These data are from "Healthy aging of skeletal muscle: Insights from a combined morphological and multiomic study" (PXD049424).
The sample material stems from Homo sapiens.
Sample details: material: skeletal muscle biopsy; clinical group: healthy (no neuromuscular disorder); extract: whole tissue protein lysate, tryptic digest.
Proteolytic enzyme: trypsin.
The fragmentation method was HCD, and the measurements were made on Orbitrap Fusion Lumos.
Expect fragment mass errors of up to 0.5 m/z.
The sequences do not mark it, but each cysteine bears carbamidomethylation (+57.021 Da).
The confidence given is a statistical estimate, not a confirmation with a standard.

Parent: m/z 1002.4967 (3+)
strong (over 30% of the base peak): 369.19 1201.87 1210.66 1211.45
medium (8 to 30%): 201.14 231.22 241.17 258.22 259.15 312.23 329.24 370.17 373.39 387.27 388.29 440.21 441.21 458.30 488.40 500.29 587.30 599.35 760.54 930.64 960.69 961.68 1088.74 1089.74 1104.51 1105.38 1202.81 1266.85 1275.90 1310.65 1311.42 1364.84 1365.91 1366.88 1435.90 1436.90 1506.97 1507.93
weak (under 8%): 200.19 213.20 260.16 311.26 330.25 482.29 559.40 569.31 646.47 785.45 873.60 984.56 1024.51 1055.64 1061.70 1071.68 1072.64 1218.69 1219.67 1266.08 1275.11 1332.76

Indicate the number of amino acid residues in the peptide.
28 residues in total.

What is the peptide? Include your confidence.
- EEQAEPDGTEVADKAAYLQSLNSADLLK (0.99)

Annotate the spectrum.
{"b3-H2O": 369.19, "y11": 1201.87, "b4-H2O": 440.21, "b3": 387.27, "b2-H2O": 241.17, "y11 M+1": 1202.81, "y9": 960.69, "b3-H2O M+1": 370.17, "b4": 458.30, "y9 M+1": 961.68, "y21^2": 1104.51, "y7": 760.54, "y10": 1088.74, "y12": 1364.84, "y25^2": 1310.65, "y3": 373.39, "y10 M+1": 1089.74, "b2": 259.15, "y13": 1435.90, "y4": 488.40, "b5": 587.30, "b3 M+1": 388.29, "a2": 231.22, "y14": 1506.97, "y6": 646.47, "y8": 873.60, "b5-H2O": 569.31, "y10-NH3": 1071.68}

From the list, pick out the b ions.
b2, b3, b4 and b5.

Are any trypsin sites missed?
1 missed, following K14.